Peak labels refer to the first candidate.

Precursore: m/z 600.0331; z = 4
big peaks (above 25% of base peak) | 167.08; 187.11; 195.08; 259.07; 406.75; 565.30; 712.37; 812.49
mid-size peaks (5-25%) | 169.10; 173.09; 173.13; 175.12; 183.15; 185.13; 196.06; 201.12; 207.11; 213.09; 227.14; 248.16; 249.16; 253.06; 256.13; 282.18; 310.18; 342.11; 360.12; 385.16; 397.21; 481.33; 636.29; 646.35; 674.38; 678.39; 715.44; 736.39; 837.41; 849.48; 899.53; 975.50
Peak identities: 310.18 -> y(2) +YK, 397.21 -> y(3) +S, 565.30 -> y(5) +PA, 678.39 -> y(6) +L, 213.09 -> b(2)-CH4SO, 259.07 -> b(2)-H2O, 360.12 -> b(3)-H2O, 256.13 -> int PAS, 282.18 -> int LPA
Top candidate: EM(ox)TAYLEDHSIFEHLPASYK (prob. 60%)

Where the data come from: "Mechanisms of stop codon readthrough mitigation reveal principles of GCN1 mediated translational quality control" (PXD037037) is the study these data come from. Species listed for the study: Caenorhabditis elegans and Homo sapiens. Protease: trypsin. Tandem mass spectra were obtained on Q Exactive HF by means of HCD fragmentation.